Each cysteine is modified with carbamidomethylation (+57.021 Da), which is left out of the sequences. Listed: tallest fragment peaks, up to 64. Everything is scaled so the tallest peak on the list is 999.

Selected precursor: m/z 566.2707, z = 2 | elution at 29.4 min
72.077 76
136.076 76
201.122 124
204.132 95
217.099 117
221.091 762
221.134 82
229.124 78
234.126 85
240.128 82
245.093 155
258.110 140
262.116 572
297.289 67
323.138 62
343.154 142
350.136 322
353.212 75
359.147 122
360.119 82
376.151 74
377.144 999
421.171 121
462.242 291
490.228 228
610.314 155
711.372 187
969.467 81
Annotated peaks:
ion	m/z
y2+ +GK	204.132
y6+	610.314
y7+ +T	711.372
b2+ +YG	221.091
b3+ +E	350.136
b4+ +A	421.171
internal-GEA	258.110
immonium Y	136.076
Plausible peptides:
* YGEATFTGTGK [almost certain, 99%]
Modifications: none
Elemental formula: C50H74N12O18
Error: +2.2 ppm
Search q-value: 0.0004
Protein's organism: Felis catus
Neutral mass: 1130.527 Da
Residues the ladder does not order: Y1-G2, F6-T9, G10-K11

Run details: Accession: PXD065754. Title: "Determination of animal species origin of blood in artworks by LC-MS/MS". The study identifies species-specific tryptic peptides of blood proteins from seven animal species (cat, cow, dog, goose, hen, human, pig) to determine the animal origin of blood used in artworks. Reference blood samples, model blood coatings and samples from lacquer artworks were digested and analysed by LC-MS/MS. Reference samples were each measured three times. The sample: extract: tryptic peptide digest. Proteins were proteolysed with trypsin. The instrument in this experiment was timsTOF HT.